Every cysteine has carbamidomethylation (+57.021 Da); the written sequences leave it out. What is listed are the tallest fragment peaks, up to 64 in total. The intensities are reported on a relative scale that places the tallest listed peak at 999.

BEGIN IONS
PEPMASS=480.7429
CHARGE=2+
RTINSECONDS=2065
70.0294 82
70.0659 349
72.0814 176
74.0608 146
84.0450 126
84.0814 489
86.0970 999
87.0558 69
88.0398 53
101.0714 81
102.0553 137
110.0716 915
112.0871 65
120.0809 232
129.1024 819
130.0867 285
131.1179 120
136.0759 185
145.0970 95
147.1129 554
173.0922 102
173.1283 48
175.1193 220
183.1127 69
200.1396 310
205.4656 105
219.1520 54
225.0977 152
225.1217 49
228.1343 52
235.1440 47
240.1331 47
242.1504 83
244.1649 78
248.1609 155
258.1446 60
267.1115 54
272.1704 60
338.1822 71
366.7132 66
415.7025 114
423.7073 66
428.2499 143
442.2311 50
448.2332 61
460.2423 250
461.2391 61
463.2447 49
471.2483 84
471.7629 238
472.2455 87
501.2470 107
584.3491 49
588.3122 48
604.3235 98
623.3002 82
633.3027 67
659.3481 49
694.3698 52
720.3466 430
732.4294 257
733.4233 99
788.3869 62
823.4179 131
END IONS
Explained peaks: 70.0659 P immonium; 84.0450 E-H2O immonium; 84.0814 K-NH3 immonium; 86.0970 L/I immonium; 102.0553 E immonium; 110.0716 H immonium; 129.1024 y1-H2O; 130.0867 y1-NH3; 136.0759 Y immonium; 147.1129 y1; 225.0977 b2; 258.1446 y2-H2O; 338.1822 b3; 442.2311 y4-H2O; 460.2423 y4; 461.2391 internal SIYP; 501.2470 b4; 623.3002 y5; 823.4179 y7
Proposed peptide: HSIYPSEK
Reliability: 99%
Modified residues: none
Chemical formula: C43H65N11O14
Theoretical neutral mass: 959.4712 Da
Error: +0.0 ppm
Intensity explained: 55%
Cleavages seen: 5 of 7
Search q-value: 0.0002
From protein: G-protein coupled receptor-associated protein LMBRD2 (LMBRD2, Q68DH5)
Protein positions: 297-304
Measured neutral mass: 959.471 Da
Residues the ladder does not order: P5-E7

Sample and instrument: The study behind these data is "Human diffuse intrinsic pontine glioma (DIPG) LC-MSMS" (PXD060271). Material from Homo sapiens was analysed. Sample details: material: cells; extract: anti-Flag immunoprecipitation. The digest was prepared with trypsin. Acquired on Q Exactive HF with HCD.